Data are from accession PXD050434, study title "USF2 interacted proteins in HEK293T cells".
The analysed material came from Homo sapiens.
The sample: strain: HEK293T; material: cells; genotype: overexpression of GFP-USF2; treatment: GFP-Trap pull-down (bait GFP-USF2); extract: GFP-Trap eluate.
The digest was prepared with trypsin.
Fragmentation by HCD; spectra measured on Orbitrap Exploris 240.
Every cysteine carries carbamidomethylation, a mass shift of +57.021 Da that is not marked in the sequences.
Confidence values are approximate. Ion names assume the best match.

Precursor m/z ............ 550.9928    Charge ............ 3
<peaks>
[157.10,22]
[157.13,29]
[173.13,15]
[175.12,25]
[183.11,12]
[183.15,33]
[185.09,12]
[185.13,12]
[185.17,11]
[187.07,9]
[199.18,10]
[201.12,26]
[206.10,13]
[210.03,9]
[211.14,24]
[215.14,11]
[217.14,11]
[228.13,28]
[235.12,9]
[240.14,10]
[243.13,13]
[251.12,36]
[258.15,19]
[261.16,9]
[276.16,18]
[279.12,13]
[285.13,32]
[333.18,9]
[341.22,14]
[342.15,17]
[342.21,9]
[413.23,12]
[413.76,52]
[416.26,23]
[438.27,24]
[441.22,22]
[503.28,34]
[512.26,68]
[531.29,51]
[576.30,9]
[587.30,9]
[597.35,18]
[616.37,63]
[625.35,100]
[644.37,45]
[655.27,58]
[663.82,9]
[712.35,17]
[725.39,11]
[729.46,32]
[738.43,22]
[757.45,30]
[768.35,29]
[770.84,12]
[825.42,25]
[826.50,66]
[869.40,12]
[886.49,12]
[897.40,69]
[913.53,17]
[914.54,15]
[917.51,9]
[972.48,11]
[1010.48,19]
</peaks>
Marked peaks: 228.13 is int GVA, 243.13 is y4-H2O++, 258.15 is y2-H2O, 276.16 is y2, 285.13 is b2, 341.22 is int LLN, 342.15 is b3, 413.23 is b8++, 413.76 is y7++, 438.27 is int PLLN, 441.22 is b4, 503.28 is y4, 512.26 is b5, 597.35 is y11-NH3++, 616.37 is y5, 625.35 is b6, 729.46 is y6, 738.43 is b7, 826.50 is y7, 913.53 is y8
Possible sequences:
1) FHGVAILSPLLNIEK | 99%
PTMs: none; Share of listed intensity explained: 44%; Bond coverage: 11 of 14; Source protein: Centriolar coiled-coil protein of 110 kDa (CCP110, O43303); Observed mass: 1649.957 Da; Order taken from the database: F1-H2, N12-I13, E14-K15